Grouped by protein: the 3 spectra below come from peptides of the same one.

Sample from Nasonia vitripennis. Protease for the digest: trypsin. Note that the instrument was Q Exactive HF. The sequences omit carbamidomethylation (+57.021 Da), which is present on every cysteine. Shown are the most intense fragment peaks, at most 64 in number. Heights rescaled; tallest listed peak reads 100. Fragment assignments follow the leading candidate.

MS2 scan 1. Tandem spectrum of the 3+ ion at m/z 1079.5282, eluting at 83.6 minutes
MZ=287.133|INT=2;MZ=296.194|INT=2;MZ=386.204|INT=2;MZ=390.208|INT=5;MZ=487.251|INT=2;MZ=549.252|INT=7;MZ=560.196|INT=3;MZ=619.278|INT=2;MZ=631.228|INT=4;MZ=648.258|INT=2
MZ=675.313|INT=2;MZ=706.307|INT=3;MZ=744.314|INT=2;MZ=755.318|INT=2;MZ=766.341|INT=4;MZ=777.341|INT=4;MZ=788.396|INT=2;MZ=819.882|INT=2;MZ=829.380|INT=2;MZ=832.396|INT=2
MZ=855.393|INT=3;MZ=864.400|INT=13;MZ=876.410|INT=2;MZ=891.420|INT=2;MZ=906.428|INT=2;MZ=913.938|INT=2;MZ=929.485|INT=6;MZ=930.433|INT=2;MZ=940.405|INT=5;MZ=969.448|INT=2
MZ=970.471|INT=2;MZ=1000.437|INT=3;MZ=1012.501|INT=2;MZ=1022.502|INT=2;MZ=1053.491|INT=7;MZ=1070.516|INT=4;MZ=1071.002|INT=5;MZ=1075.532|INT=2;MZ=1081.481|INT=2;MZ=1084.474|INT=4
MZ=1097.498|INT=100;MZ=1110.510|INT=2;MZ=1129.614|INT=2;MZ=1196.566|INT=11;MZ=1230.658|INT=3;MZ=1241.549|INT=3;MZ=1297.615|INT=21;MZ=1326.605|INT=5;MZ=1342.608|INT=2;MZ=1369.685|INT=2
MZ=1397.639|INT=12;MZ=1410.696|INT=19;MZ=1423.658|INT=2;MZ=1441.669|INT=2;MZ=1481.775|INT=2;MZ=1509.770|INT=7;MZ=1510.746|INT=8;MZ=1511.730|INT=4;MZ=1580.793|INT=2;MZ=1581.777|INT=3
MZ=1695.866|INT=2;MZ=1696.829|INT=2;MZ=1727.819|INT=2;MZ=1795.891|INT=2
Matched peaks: y3 = 390.21, y5 = 619.28, y6 = 766.34, y8 = 1000.44, y9 = 1097.50, y9²⁺ = 549.25, y10 = 1196.57, y11 = 1297.62, y12 = 1410.70, y13 = 1509.77, y14 = 1580.79, y16 = 1795.89, b6 = 706.31, b7 = 777.34, b8 = 940.41, b9 = 1053.49, b10 = 1110.51, b11 = 1241.55, b12 = 1342.61, b13 = 1441.67, b16²⁺ = 864.40, b17²⁺ = 913.94, b18²⁺ = 970.47, b8-CH4SO = 876.41, b13-H2O = 1423.66, b15-H2O²⁺ = 819.88, b16-H2O²⁺ = 855.39, int(TNA) = 287.13, int(VTNA) = 386.20
Putative IDs:
- M[+15.9949]KETAEAYLGMTVTNAVITVPAYFNDSQR	99%

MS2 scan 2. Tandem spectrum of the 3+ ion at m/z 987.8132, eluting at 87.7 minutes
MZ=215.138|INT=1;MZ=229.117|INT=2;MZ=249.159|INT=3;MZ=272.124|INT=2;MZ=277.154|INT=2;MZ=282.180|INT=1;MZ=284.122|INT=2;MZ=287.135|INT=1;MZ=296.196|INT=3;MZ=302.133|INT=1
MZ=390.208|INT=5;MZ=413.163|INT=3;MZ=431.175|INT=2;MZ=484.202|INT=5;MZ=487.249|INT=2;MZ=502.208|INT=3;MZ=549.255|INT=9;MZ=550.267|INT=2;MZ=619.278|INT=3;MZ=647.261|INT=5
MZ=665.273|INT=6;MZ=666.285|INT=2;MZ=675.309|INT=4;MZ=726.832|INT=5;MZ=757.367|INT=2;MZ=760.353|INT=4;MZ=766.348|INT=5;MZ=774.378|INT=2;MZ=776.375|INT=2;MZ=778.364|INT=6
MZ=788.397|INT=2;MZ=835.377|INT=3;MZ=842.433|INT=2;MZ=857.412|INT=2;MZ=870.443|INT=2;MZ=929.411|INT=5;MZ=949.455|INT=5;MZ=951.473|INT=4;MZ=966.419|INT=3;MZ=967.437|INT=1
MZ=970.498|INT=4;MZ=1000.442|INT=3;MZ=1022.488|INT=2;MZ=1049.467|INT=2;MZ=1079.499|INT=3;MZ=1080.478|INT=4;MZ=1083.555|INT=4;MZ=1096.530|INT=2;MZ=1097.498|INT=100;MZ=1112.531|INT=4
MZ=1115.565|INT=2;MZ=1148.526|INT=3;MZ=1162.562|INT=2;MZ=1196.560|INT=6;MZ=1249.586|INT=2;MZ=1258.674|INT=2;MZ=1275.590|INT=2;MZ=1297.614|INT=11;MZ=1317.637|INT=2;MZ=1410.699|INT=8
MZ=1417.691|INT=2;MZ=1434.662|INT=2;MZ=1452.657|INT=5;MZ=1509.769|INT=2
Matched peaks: y3 = 390.21, y5 = 619.28, y6 = 766.35, y7 = 929.41, y8 = 1000.44, y9 = 1097.50, y9²⁺ = 549.26, y10 = 1196.56, y11 = 1297.61, y12 = 1410.70, y13 = 1509.77, b3 = 302.13, b4 = 431.18, b5 = 502.21, b6 = 665.27, b7 = 778.36, b8 = 835.38, b9 = 966.42, b14 = 1452.66, y9-H2O = 1079.50, y9-NH3 = 1080.48, b3-H2O = 284.12, b4-H2O = 413.16, b5-H2O = 484.20, b6-H2O = 647.26, b7-H2O = 760.35, b10-H2O = 1049.47, b11-H2O = 1148.53, b12-H2O = 1249.59, b14-H2O = 1434.66, int(IT) = 215.14, int(YL-CO) = 249.16, int(AEA) = 272.12, int(YL) = 277.15, int(TNA) = 287.14
Putative IDs:
- ETAEAYLGMTVTNAVITVPAYFNDSQR	99%

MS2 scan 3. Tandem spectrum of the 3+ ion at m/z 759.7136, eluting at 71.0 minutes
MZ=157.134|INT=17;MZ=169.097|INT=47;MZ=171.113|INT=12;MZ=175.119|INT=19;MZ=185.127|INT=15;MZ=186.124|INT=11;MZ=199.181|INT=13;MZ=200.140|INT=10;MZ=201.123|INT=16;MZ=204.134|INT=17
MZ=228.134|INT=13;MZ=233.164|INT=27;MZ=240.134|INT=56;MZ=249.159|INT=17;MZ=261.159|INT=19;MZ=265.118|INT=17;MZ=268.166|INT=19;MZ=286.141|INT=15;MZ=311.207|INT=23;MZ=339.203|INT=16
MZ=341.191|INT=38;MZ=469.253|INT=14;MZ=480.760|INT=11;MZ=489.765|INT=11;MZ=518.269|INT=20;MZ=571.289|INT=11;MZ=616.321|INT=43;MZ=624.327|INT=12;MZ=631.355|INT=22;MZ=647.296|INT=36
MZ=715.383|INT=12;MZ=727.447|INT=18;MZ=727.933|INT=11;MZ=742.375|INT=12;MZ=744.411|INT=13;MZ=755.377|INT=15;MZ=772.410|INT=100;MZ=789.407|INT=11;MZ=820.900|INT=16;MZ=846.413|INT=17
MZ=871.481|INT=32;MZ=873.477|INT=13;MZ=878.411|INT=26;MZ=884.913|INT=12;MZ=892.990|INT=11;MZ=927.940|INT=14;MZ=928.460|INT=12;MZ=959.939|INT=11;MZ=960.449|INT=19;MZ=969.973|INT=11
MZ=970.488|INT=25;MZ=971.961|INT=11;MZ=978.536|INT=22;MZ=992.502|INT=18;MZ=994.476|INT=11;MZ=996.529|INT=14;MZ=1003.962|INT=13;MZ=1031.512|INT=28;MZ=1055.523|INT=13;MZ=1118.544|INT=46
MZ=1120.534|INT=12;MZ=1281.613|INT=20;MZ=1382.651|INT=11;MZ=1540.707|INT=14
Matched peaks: y2 = 204.13, y3 = 341.19, y4 = 469.25, y5 = 616.32, y6 = 715.38, y7 = 772.41, y8 = 871.48, y9 = 1031.51, y10 = 1118.54, y11 = 1281.61, y12 = 1382.65, y14 = 1540.71, y16²⁺ = 884.91, y18²⁺ = 969.97, b2 = 169.10, b3 = 240.13, b4 = 339.20, b7 = 624.33, b11 = 996.53, y2-H2O = 186.12, y7-NH3 = 755.38, b11-H2O = 978.54, a4 = 311.21, int(AV) = 171.11, int(AVG) = 228.13, int(TY) = 265.12, int(PAV) = 268.17, int(GID) = 286.14
Putative IDs:
- APAVGIDLGTTYSCVGVFQHGK	99%

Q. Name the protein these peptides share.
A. Heat shock 70 kDa protein cognate 4 (100114493, A0A7M6UWG2).

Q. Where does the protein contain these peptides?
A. APAVGIDLGTTYSCVGVFQHGK (4-25), MKETAEAYLGMTVTNAVITVPAYFNDSQR (127-155), ETAEAYLGMTVTNAVITVPAYFNDSQR (129-155).

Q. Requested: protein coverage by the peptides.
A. They account for 51 of the protein's 655 residues (8%).